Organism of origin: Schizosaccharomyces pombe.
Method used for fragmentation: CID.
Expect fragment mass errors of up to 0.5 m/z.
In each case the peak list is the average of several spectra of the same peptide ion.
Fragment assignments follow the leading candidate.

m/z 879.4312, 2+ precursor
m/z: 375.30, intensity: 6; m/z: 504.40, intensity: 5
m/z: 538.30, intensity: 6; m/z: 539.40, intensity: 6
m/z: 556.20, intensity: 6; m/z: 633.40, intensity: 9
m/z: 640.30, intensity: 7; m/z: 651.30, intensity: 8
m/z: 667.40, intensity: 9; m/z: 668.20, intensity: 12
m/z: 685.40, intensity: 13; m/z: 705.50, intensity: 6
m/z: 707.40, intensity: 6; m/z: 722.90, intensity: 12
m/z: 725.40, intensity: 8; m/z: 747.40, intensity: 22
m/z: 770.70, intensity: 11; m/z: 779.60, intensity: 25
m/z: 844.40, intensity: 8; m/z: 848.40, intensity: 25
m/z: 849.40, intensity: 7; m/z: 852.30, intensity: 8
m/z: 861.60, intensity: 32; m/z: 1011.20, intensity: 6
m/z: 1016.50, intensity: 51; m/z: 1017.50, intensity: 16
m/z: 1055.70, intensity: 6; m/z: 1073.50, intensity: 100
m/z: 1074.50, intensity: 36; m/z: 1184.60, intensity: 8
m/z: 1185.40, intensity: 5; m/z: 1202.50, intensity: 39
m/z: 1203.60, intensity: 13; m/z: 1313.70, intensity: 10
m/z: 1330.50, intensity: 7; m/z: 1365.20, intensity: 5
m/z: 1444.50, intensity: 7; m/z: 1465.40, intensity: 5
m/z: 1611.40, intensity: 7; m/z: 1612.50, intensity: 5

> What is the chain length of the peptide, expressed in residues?
The peptide has 16 residues.

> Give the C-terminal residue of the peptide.
Lysine, symbol K.

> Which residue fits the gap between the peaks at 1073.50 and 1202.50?
It works out to 129.00, which fits glutamate (E) (residue mass 129.04).

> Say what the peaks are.
mz,ion
375.30,y(3)+
504.40,y(4)+
538.30,b(5)-H2O+
556.20,b(5)+
633.40,y(5)+
667.40,b(6)-H2O+
668.20,b(6)-NH3+
685.40,b(6)+
722.90,y(13)++
725.40,b(7)-NH3+
747.40,y(6)+
779.60,y(14)++
848.40,y(7)+
849.40,y(7)+ 13C
1016.50,y(9)+
1017.50,y(9)+ 13C
1073.50,y(10)+
1074.50,y(10)+ 13C
1184.60,y(11)-H2O+
1185.40,y(11)-H2O+ 13C
1202.50,y(11)+
1203.60,y(11)+ 13C
1330.50,y(12)+

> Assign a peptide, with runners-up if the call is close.
SLLNQEGPATNEEVEK
Probability correct: 99%